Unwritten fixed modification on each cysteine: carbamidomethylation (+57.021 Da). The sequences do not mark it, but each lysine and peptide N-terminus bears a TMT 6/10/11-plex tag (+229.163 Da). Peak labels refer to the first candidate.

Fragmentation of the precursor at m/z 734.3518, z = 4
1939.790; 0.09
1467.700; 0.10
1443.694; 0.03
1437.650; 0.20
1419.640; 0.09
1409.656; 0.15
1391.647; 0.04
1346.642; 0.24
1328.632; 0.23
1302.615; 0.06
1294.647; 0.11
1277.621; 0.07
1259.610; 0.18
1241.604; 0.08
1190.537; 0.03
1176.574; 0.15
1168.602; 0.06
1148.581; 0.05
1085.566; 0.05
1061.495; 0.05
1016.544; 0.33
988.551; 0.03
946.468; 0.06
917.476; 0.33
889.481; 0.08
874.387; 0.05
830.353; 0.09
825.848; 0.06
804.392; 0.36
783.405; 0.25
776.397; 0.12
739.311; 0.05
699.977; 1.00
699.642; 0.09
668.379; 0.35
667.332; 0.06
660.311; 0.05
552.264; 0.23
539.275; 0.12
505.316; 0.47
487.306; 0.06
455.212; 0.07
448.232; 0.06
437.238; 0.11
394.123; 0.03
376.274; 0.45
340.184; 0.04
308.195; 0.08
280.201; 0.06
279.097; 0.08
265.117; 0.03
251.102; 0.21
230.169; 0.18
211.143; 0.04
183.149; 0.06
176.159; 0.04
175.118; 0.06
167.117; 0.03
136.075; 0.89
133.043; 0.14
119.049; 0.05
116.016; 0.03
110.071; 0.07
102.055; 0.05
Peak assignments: [(376.27, "y1 +K"), (505.32, "y2 +E"), (668.38, "y3 +Y"), (783.41, "y4 +D"), (946.47, "y5 +Y"), (1061.50, "y6 +D"), (1190.54, "y7 +E"), (539.28, "b3 +HGD"), (667.33, "b4 +Q"), (804.39, "b5 +H"), (917.48, "b6 +L"), (1016.54, "b7 +V"), (1176.57, "b8 +C"), (1277.62, "b9 +T"), (1437.65, "b10 +C"), (487.31, "y2-H2O"), (1259.61, "b9-H2O"), (1419.64, "b10-H2O"), (776.40, "a5"), (889.48, "a6"), (988.55, "a7"), (1148.58, "a8"), (1409.66, "a10"), (183.15, "PL-CO internal"), (211.14, "PL internal"), (251.10, "DY-CO internal"), (279.10, "DY internal"), (308.20, "PPL internal"), (340.18, "PLE internal"), (394.12, "DYD internal"), (437.24, "PPLE internal"), (455.21, "PLED internal"), (552.26, "PPLED internal"), (102.06, "imm E"), (110.07, "imm H"), (133.04, "imm C(cam)"), (136.08, "imm Y"), (230.17, "whole tag")]
First choice: HGDQHLVCTCPPLEDYDYEK, high
Mods: only the fixed ones
Calculated monoisotopic mass: 2933.3730 Da
Explained intensity: 69%
Protein match: glycine dehydrogenase (aminomethyl-transferring) (NEMVEDRAFT_v1g173380, A7SR35)
Location: 545-564
Organism: Nematostella vectensis
Order taken from the database: H1-D3, P11-L13

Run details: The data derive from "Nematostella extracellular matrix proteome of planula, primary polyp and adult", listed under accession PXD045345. Sample source (organism): Nematostella vectensis. Conditions of this sample: material: decellularized mesoglea (extracellular matrix). Protein cleavage by trypsin. What were the spectra measured on? Q Exactive.